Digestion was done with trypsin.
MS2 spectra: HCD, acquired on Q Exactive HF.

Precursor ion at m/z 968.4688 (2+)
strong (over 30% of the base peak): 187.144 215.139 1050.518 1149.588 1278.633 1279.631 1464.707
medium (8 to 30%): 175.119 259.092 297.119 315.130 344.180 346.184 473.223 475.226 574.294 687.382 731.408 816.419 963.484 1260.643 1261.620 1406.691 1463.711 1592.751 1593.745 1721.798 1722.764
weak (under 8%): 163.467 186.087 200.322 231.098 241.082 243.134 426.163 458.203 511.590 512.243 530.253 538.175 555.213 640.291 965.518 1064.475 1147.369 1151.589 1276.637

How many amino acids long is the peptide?
A total of 17 residues.

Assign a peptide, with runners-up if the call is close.
TLEEGQEVSFEIVEGNR [99%]

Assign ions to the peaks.
y_1	175.12
GQ internal	186.09
a_2	187.14
b_2	215.14
EE-CO internal	231.10
EE-H2O internal	241.08
LE internal	243.13
EE internal	259.09
EGQ-H2O internal	297.12
EGQ internal	315.13
b_3	344.18
y_3	346.18
y_4-NH3	458.20
b_4	473.22
y_4	475.23
y_5	574.29
b_6-H2O	640.29
y_6	687.38
y_7	816.42
y_8	963.48
y_9	1050.52
y_10	1149.59
y_11	1278.63
y_11 13C	1279.63
y_12	1406.69
y_13	1463.71
y_13 13C	1464.71
y_14	1592.75
y_14 13C	1593.75
y_15	1721.80

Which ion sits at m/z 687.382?
Ion y_6 is the peak at m/z 687.382: the last 6 residues (IVEGNR), charge 1+.

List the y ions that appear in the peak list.
y1, y3, y4, y5, y6, y7, y8, y9, y10, y11, y12, y13, y14 and y15.

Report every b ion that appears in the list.
b2, b3 and b4.